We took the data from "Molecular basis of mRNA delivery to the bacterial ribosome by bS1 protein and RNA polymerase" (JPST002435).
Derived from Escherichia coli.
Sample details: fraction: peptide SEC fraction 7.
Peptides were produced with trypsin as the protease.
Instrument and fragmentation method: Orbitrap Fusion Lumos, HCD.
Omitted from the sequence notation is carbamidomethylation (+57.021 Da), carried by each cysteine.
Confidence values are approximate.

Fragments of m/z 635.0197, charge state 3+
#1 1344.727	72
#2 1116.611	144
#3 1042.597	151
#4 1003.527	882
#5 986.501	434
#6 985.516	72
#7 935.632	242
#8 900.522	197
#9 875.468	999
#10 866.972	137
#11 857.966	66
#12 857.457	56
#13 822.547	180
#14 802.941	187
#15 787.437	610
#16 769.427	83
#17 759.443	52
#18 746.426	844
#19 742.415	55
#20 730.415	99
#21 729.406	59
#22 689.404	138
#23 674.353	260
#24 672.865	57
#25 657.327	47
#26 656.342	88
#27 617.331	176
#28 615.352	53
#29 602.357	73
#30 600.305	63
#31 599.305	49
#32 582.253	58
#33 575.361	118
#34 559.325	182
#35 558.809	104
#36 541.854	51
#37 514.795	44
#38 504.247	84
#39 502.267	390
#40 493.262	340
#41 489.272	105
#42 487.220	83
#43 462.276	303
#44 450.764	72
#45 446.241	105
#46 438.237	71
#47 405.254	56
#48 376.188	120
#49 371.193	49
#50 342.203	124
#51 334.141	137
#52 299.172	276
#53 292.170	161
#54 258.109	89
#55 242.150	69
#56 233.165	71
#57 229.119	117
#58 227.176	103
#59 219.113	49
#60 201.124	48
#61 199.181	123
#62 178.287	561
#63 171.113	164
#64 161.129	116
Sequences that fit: no reliable match